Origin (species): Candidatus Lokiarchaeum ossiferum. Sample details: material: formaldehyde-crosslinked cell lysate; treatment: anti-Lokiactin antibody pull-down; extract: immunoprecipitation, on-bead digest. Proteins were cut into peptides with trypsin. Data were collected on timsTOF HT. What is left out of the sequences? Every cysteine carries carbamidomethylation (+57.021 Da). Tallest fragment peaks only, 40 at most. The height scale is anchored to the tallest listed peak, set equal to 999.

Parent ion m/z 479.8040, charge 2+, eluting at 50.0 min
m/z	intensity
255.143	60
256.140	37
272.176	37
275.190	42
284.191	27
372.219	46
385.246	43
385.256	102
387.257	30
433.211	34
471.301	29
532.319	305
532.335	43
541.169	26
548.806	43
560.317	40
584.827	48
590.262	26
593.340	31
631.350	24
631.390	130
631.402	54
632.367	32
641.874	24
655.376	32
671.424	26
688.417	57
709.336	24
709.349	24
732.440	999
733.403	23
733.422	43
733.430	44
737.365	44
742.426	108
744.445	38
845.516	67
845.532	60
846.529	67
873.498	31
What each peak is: 272.176 y(2) +PR, 385.256 y(3) +L, 532.319 y(4) +F, 631.390 y(5) +V, 732.440 y(6) +T, 845.532 y(7) +I, 255.143 y(2)-NH3, 471.301 p-NH3²⁺
Potential peptides: {"IITVFLPR": 0.99}
Modifications: none
Theoretical neutral mass: 957.6011 Da
Intensity explained: 57%
Bonds covered: 6 of 7
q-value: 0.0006
Organism: Candidatus Lokiarchaeum
Measured neutral mass: 957.593 Da